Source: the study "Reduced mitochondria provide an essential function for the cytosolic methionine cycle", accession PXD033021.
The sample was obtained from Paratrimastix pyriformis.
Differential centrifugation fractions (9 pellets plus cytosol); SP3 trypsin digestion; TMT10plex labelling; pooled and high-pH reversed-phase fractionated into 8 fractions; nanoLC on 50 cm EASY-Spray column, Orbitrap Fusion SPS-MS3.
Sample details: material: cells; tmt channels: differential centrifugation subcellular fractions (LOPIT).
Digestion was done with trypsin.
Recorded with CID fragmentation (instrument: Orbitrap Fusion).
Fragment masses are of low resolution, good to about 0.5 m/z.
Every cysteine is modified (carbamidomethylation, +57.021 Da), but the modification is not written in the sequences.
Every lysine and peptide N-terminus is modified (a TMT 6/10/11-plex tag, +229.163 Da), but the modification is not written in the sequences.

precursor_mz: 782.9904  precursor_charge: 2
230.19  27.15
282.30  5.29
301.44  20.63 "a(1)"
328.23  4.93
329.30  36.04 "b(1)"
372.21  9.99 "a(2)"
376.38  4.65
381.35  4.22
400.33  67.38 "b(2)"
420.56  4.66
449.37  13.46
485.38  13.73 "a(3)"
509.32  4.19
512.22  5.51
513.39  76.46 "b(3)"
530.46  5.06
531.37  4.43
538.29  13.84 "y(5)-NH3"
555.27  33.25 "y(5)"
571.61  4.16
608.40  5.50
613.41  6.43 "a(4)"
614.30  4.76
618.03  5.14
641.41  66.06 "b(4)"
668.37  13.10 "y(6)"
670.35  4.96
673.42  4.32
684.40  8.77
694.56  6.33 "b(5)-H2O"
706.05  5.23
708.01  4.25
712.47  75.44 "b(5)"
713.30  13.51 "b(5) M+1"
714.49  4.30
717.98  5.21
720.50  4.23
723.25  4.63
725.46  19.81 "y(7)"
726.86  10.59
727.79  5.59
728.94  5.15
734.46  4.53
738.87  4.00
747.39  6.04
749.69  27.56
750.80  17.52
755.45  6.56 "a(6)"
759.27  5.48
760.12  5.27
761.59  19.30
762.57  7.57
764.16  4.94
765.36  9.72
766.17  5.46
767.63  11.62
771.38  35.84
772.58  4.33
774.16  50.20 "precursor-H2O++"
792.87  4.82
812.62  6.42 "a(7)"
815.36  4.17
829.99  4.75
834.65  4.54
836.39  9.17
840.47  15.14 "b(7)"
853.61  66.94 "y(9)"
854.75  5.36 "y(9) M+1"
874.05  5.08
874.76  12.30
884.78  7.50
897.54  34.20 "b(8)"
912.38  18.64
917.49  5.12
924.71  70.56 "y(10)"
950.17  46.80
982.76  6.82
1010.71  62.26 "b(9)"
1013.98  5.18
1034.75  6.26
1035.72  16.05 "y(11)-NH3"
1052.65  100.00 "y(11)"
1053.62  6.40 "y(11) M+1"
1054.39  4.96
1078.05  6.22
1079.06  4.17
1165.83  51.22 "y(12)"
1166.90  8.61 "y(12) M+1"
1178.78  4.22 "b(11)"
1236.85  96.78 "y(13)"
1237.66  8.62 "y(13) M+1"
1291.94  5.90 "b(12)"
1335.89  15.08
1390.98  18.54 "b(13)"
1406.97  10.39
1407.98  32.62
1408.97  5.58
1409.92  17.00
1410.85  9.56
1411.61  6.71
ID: VAIQAAGGLPALVR
Confidence in the match: firm
Elemental formula: C68[13C]4H126N19[15N]O18
Calculated mass: 1563.9664 Da
Share of listed intensity explained: 65%
Backbone bonds with an ion: 11 of 13
From protein: Vacuolar protein 8 (PAPYR_4553, A0ABQ8UMI9)
Protein's organism: Paratrimastix pyriformis